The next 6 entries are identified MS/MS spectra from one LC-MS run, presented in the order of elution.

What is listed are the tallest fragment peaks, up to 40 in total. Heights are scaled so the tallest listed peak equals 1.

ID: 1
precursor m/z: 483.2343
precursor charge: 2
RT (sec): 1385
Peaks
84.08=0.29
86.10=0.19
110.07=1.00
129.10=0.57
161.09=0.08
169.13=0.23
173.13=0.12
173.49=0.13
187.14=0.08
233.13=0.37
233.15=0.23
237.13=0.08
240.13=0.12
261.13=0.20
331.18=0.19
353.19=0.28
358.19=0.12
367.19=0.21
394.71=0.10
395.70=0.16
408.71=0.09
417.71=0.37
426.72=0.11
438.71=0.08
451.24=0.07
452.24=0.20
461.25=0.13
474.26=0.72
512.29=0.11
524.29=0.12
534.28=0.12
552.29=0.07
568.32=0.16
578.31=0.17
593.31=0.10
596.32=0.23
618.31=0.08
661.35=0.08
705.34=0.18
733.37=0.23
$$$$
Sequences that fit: {"M(ox)LSAEEKAA": "90%"}
Fragment annotation: 84.08 is imm(K-17) | 86.10 is imm(L/I) | 161.09 is y_2 | 233.13 is a_2 | 261.13 is b_2 | 438.71 is b_8^2 | 451.24 is precursor-64^2 | 618.31 is y_6 | 705.34 is y_7

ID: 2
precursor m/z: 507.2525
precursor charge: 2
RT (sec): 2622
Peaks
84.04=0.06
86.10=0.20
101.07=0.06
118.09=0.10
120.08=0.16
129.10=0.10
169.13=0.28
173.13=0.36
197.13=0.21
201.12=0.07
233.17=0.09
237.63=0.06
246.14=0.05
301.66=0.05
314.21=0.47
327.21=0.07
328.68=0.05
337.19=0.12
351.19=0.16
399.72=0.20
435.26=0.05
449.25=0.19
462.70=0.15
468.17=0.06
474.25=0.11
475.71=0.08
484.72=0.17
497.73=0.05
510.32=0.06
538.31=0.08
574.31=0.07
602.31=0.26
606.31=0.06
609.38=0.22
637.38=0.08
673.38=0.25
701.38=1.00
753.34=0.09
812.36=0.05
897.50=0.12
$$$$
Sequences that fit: {"FLM(ox)GSSKDL": "90%"}
Fragment annotation: 86.10 is imm(L/I) | 120.08 is imm(F) | 233.17 is a_2 | 606.31 is y_6 | 753.34 is y_7

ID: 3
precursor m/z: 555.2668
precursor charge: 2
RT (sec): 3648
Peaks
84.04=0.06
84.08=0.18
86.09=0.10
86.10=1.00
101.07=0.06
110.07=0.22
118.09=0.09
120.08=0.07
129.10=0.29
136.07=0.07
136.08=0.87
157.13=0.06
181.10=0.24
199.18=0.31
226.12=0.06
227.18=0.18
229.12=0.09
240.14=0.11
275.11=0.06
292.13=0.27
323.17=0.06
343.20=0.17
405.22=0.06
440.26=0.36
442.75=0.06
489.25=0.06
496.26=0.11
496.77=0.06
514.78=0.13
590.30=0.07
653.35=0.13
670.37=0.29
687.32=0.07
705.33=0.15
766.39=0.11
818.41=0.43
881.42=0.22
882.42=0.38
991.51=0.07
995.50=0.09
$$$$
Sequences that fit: {"YQLDTGHYL": "99%"}
Fragment annotation: 84.04 is imm(Q-17) | 86.10 is imm(L/I) | 101.07 is imm(Q) | 110.07 is imm(H) | 136.08 is imm(Y) | 229.12 is int(LD) | 275.11 is b_2-17 | 292.13 is b_2 | 405.22 is b_3 | 489.25 is y_4 | 590.30 is y_5 | 687.32 is y_6-18 | 705.33 is y_6 | 818.41 is y_7

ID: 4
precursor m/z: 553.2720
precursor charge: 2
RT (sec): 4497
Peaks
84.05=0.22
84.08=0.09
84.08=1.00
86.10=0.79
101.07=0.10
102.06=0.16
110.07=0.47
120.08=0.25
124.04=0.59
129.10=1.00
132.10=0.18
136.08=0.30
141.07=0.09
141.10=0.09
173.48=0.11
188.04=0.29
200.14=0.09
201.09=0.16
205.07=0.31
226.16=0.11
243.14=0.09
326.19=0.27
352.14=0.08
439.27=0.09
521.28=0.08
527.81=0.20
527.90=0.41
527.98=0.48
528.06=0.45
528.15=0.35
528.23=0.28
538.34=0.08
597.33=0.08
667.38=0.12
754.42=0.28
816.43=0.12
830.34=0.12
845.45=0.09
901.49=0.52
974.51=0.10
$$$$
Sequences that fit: {"GM(ox)FSEVLHGL": "99%"}
Fragment annotation: 84.05 is imm(E-18) | 86.10 is imm(L/I) | 102.06 is imm(E) | 110.07 is imm(H) | 120.08 is imm(F) | 132.10 is y_1 | 141.07 is b_2-64 | 205.07 is b_2 | 326.19 is y_3 | 352.14 is b_3 | 439.27 is y_4 | 521.28 is precursor-64^2 | 538.34 is y_5 | 667.38 is y_6 | 754.42 is y_7 | 901.49 is y_8

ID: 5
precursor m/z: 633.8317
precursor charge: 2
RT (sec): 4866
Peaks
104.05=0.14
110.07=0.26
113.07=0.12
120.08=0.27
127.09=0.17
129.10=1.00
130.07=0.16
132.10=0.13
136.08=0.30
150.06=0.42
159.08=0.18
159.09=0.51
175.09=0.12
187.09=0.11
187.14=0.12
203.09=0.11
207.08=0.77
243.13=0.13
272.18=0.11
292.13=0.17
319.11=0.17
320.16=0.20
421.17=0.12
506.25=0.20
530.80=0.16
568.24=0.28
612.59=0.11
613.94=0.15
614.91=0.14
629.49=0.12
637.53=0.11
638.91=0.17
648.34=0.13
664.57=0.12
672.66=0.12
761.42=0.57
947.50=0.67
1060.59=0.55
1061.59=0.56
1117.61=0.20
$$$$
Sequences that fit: {"KVYQEIWIGM": "99%"}
Fragment annotation: 104.05 is imm(M) | 136.08 is imm(Y) | 150.06 is y_1 | 159.09 is imm(W) | 207.08 is y_2 | 243.13 is int(EI) | 292.13 is int(YQ) | 320.16 is y_3 | 421.17 is int(YQE) | 506.25 is y_4 | 530.80 is b_8^2 | 648.34 is b_5 | 761.42 is b_6 | 947.50 is b_7 | 1060.59 is b_8 | 1061.59 is b_8 M+1 | 1117.61 is b_9

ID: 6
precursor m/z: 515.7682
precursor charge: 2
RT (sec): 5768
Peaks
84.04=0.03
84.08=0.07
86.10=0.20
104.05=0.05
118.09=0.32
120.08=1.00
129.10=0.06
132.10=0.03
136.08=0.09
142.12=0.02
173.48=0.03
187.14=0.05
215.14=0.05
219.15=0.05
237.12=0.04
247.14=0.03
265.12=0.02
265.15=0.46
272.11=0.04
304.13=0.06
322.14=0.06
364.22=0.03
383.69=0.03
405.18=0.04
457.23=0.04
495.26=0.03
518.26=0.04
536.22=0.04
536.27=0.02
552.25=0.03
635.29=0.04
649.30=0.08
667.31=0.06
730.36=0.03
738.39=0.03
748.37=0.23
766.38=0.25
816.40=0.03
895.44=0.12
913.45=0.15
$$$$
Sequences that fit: {"LTYGTMVFV": "98%"}
Fragment annotation: 86.10 is imm(L/I) | 104.05 is imm(M) | 118.09 is y_1 | 120.08 is imm(F) | 136.08 is imm(Y) | 187.14 is a_2 | 215.14 is b_2 | 237.12 is int(TY-28) | 247.14 is y_2-18 | 265.12 is int(TY) | 265.15 is y_2 | 304.13 is int(TYG-18) | 322.14 is int(TYG) | 364.22 is y_3 | 495.26 is y_4 | 518.26 is b_5-18 | 536.27 is b_5 | 649.30 is b_6-18 | 667.31 is b_6 | 738.39 is a_7 | 748.37 is b_7-18 | 766.38 is b_7 | 816.40 is y_7 | 895.44 is b_8-18 | 913.45 is b_8

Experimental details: Sample from Homo sapiens. The sample: run type: fraction series; strain: SK-N-MC expressing HLA-A*02:01; material: cells; health: Ewing sarcoma; treatment: interferon gamma; dose: 100 IU/mL; time: 24 h; extract: HLA class I peptides (bb7.2 immunoprecipitation); fraction: 10. Prep note: protease digestion skipped. Instrument = Orbitrap Fusion; fragmentation = HCD.